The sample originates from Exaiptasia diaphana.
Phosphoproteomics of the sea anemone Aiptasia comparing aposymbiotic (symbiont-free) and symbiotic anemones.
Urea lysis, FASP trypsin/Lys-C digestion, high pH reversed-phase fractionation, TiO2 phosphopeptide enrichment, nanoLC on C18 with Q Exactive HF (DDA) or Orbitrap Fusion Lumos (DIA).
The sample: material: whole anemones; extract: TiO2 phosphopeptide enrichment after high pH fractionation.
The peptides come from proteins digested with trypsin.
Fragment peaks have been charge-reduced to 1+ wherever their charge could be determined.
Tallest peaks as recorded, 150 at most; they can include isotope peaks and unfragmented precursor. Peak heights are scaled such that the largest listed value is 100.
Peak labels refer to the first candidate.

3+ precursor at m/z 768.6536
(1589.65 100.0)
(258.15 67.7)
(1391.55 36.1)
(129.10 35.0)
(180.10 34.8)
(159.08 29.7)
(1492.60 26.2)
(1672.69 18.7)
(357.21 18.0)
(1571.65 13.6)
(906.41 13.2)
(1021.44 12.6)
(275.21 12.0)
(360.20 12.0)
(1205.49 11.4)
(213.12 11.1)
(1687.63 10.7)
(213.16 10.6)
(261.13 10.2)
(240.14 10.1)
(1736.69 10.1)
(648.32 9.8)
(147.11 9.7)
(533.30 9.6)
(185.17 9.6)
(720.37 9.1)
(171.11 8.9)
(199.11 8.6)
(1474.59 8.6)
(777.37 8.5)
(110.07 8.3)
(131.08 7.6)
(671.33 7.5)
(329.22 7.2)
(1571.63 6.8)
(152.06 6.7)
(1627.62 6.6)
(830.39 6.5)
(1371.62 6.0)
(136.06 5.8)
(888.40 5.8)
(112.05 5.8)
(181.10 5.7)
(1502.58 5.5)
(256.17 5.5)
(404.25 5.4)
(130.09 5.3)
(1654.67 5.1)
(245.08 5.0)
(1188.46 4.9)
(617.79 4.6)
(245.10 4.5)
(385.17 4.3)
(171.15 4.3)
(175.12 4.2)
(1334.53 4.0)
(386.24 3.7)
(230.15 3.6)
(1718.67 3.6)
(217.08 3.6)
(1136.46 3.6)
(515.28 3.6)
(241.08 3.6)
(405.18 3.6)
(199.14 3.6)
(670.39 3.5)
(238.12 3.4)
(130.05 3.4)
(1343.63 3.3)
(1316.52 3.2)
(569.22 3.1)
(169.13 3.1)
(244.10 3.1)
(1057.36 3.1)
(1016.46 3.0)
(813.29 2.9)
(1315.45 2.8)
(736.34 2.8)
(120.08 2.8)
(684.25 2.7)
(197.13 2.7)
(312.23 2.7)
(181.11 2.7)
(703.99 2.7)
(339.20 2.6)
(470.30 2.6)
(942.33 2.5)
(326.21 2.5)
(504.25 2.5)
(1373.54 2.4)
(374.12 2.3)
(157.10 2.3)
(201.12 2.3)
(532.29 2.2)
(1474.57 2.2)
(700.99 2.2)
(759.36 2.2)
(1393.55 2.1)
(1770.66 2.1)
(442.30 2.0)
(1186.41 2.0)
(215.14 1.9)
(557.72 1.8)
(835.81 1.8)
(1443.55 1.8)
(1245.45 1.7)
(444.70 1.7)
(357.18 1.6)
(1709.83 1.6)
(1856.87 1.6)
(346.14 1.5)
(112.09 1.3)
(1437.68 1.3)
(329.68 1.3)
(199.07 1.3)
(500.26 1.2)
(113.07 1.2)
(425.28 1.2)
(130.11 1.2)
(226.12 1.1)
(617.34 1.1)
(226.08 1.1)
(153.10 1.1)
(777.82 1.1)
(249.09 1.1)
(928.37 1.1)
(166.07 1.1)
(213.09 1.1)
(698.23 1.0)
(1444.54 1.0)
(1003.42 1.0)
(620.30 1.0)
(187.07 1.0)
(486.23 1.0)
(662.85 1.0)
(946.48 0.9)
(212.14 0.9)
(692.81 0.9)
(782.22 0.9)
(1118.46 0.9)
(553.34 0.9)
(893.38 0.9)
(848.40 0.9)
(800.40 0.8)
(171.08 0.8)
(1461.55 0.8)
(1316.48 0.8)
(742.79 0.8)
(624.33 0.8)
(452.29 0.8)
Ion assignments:
mz,ion
129.10,y1-H2O+
130.09,y1-NH3+
130.11,y1-H2O+ M+1
131.08,a2+
147.11,y1+
157.10,internal-GV
159.08,b2+
171.11,internal-PT-CO
171.15,internal-VV-CO
181.10,internal-PT-H2O
185.17,internal-VI-CO
187.07,internal-GE
199.11,internal-PT
199.14,internal-VV
213.16,internal-VI
217.08,internal-DE-CO
230.15,a3+
240.14,b3-H2O+
245.08,internal-DE
245.10,internal-M[+15.9949]P
256.17,internal-GVV
258.15,b3+
261.13,internal-IM[+15.9949]
275.21,y2+
312.23,internal-VVI
329.22,a4+
339.20,b4-H2O+
346.14,internal-M[+15.9949]PT
357.21,b4+
360.20,internal-VIM[+15.9949]
374.12,internal-DEE
385.17,internal-PTGE
386.24,y3-H2O+
404.25,y3+
442.30,a5+
444.70,y7-H2O++
452.29,b5-H2O+
470.30,b5+
515.28,y4-H2O+
533.30,y4+
553.34,b6-CH4SO+
617.34,b6+
648.32,y5+
759.36,y6-H2O+
777.37,y6+
888.40,y7-H2O+
906.41,y7+
1003.42,y8-H2O+
1021.44,y8+
1118.46,y9-H2O+
1136.46,y9+
1205.49,y10-H3PO4+
1334.53,y11-H3PO4+
1391.55,y12-H3PO4+
1492.60,y13-H3PO4+
1589.65,y14-H3PO4+
1687.63,y14+
1736.69,y15-H3PO4+
1770.66,y15-CH4SO+
Proposed sequence: TGVVIM[+15.9949]PTGES[+79.9663]DDEEDEEKK
How sure: 0.95
Formula: C90H147N22O44PS
Monoisotopic mass: 2302.9400 Da
Error: -0.4 ppm
Backbone bonds with an ion: 14 of 19
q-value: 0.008
Termini: one end was not made by the enzyme
Order not shown by the fragments: T1-G2, P7-S11